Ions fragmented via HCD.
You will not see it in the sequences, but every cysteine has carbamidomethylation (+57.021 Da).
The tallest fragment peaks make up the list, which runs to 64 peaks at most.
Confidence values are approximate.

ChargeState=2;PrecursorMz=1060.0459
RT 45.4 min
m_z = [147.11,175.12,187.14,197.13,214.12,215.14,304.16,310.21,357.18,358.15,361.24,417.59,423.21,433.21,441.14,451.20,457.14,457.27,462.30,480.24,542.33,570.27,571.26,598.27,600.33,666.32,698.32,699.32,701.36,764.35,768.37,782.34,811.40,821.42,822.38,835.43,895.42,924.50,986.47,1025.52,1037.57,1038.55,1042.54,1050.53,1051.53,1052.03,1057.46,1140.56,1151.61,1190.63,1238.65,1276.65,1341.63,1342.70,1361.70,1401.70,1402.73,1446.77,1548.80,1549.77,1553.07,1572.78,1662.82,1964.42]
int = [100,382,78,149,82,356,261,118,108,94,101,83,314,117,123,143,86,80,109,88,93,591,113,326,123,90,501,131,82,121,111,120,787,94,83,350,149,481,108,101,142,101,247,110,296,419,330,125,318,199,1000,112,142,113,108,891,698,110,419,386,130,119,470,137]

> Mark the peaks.
175.12 (y1+); 187.14 (a2+); 197.13 (b2-H2O+); 215.14 (b2+); 304.16 (y2+); 310.21 (b3-H2O+); 357.18 (internal-LEN); 433.21 (y3+); 457.27 (b4+); 570.27 (y4+); 698.32 (y5+); 701.36 (y11++); 811.40 (y6+); 835.43 (b14-NH3++); 924.50 (y7+); 1037.57 (y8+); 1051.53 (precursor-NH3++); 1052.03 (precursor-NH3++ isotope); 1151.61 (y9+); 1238.65 (y10+); 1401.70 (y11+); 1548.80 (y12+); 1662.82 (y13+)

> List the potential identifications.
#1 LTLENFYSNLILQHEER, probability 99%

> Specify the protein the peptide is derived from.
Serine/threonine-protein kinase 38-like (STK38L, Q9Y2H1), residues 26 to 42.

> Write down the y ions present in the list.
y1, y2, y3, y4, y5, y6, y7, y8, y9, y10, y11, y12 and y13.

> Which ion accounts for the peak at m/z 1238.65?
Identity of m/z 1238.65: y10+ - the last 10 residues (SNLILQHEER), charge 1+.

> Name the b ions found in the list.
b2 and b4.